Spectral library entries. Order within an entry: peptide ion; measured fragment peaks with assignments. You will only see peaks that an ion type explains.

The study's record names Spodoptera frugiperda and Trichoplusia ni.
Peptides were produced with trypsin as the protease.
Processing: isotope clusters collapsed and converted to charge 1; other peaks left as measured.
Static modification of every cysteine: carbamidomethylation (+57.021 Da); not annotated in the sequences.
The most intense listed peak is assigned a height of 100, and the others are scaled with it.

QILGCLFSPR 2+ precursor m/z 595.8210
120.081 29 imm. F
133.043 9 imm. C(cam)
143.118 7 internal LG-28
171.113 7 internal LG
175.119 14 y1
214.155 64 a2
218.060 6 internal GC
224.139 26 b2-18
242.150 13 b2
255.145 19 y2-17
272.172 15 y2
338.207 12 b3-17
342.177 6 y3-17
359.203 20 y3
506.273 28 y4
619.357 24 y5
779.386 15 y6
836.407 78 y7
949.492 100 y8
Match confidence: firm, 99%

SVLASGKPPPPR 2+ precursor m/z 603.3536
157.133 2 internal LA-28
159.113 34 a2
175.119 5 y1
185.128 5 internal LA
186.123 15 internal GK
187.108 39 b2
255.145 3 y2-17
272.161 3 internal LAS
273.156 10 internal SGK
300.191 26 b3
344.193 3 internal ASGK
352.197 4 y3-17
369.224 9 y3
371.228 6 b4
449.251 3 y4-17
466.277 12 y4
546.304 6 y5-17
563.329 100 y5
691.425 5 y6
748.445 14 y7
835.477 28 y8
906.514 27 y9
1019.599 18 y10
Match confidence: firm, 99%